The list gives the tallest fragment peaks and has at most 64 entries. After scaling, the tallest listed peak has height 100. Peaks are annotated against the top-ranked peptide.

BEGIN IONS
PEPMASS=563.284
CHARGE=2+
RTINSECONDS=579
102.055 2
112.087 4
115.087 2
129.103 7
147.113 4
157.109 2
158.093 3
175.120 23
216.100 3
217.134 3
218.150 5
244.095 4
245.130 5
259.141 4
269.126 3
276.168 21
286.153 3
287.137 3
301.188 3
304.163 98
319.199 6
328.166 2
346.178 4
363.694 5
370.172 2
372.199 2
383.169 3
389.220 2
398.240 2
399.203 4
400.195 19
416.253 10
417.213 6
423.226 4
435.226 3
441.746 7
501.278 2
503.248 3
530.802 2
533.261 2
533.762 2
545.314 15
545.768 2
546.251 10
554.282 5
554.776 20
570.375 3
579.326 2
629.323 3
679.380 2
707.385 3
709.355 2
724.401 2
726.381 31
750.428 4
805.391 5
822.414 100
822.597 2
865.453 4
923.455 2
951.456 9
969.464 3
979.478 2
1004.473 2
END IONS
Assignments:
175.120  y1 +R
304.163  y2 +E
629.323  y5 +PLD
726.381  y6 +P
363.694  y6 2+
441.746  y7 2+ +R
244.095  b2 +NE
400.195  b3 +R
707.385  b6 +PPL
822.414  b7 +D
951.456  b8 +E
157.109  y1-H2O
158.093  y1-NH3
286.153  y2-H2O
287.137  y2-NH3
709.355  y6-NH3
865.453  y7-NH3
383.169  b3-NH3
805.391  b7-NH3
216.100  a2
372.199  a3
554.282  parent-H2O 2+
554.776  parent-NH3 2+
423.226  int(PPLD)
102.055  Imm-E
112.087  Imm-R-NH3
Top candidate: NERPPLDER [90%]
Modifications: none
Theoretical neutral mass: 1124.5574 Da
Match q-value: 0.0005
Protein: Pyruvate ferredoxin oxidoreductase, beta subunit (porB, Q72BR4)
Residues: 249-257
Protein's organism: Nitratidesulfovibrio vulgaris

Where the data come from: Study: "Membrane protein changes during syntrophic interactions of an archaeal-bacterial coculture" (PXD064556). Species listed for the study: Nitratidesulfovibrio vulgaris str. Hildenborough and Methanococcus maripaludis S2. The protease here was trypsin. Peptides were fragmented with HCD and the spectra were recorded on Orbitrap Exploris 480.